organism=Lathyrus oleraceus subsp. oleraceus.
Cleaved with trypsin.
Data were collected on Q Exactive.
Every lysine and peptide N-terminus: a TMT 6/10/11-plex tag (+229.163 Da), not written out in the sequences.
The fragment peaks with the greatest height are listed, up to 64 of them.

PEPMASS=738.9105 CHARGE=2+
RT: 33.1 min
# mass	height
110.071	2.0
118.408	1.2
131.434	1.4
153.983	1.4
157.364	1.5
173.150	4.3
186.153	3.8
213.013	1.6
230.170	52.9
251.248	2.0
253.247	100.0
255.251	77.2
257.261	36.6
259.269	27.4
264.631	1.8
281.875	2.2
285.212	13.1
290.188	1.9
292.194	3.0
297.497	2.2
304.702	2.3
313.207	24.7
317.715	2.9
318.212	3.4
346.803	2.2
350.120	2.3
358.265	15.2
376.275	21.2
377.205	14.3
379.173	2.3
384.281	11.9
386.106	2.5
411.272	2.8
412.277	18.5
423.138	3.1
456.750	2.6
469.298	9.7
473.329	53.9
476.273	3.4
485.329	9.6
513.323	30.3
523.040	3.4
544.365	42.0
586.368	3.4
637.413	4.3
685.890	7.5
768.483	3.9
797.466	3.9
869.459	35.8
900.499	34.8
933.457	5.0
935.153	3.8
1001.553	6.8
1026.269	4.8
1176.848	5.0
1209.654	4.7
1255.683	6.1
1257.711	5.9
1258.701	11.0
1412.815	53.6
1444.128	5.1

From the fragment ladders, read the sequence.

At charge 2+, a precursor m/z of 738.9105 gives a neutral mass of 1475.806 Da.

y series, read from the C-terminus, starting from water plus a proton (19.018):
y1 376.275: +357.257 = K(+229.16)
y2 473.329: +97.054 = P
y3 544.365: +71.036 = A
y ion 900.499: +356.134 = a gap, left open
y ion 1001.553: +101.054 = T
Final y -> MH+: 475.26 = maybe M(+15.99) + V, after taking off the terminal +229.16; order not shown

Reading the b ions from the N-terminus, with a proton (1.007) as the start:
b1 377.205: +376.198 = M(+15.99) with the terminal +229.16
b2 476.273: +99.068 = V
b ion 933.457: +457.184 = a gap, left open
Gap between the last b ion and the whole peptide (MH+, less water): 525.35 = a gap, left open

So far the sequence reads M(ox)VT<356.134>APK, with masses in place of the unread parts.

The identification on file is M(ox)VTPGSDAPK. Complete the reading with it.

- PGSD: calculated 356.133, observed 356.134
Peptide mass: 1475.806 Da (calculated).

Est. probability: 0.99
Fragment ions:
376.275  y1
473.329  y2
544.365  y3
900.499  y7
1001.553  y8
377.205  b1
476.273  b2
933.457  b7
358.265  y1-H2O
412.277  b2-CH4SO
513.323  b3-CH4SO
869.459  b7-CH4SO
230.170  tag ion